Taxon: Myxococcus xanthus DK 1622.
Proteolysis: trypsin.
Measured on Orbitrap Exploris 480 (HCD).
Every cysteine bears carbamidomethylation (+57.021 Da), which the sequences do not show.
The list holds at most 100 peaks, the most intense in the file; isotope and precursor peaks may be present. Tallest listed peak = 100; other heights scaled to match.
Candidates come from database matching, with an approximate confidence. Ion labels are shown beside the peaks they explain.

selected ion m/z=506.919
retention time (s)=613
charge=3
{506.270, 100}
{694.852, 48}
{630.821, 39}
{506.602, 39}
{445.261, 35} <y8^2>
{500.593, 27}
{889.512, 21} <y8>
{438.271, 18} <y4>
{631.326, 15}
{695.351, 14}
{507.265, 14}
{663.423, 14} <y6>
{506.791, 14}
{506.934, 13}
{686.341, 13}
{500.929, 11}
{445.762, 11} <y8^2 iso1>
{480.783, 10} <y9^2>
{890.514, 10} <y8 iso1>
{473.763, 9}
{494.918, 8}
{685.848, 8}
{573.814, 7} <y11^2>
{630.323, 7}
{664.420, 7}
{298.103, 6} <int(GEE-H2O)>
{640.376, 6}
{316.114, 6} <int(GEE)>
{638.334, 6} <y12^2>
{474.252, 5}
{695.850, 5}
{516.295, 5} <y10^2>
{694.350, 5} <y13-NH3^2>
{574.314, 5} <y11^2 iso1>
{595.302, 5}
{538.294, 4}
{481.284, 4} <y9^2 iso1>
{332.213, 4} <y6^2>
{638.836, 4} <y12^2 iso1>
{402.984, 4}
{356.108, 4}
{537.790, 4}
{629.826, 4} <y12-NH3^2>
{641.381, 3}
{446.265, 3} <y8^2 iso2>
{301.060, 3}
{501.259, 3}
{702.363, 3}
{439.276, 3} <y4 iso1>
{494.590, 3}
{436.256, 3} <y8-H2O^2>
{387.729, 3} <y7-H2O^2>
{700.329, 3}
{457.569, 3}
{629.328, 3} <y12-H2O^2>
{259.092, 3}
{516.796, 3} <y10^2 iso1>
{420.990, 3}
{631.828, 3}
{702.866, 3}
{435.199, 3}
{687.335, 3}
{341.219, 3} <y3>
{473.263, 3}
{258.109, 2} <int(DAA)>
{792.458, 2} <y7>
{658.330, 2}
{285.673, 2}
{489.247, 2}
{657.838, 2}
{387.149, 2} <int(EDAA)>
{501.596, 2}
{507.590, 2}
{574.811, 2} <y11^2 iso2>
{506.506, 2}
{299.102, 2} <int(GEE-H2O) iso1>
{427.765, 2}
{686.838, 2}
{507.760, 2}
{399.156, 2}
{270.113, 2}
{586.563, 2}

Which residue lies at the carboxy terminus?
Lysine [K].

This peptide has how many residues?
The peptide is 15 residues long.

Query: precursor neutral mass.
In daltons, 1517.735, from (m/z − 1.00728) × 3.

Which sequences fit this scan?
#1 GGEEDAAPEPKPPPK, near certain

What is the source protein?
Serine/threonine protein kinase (MXAN_3710, Q1D627), residues 628 to 642.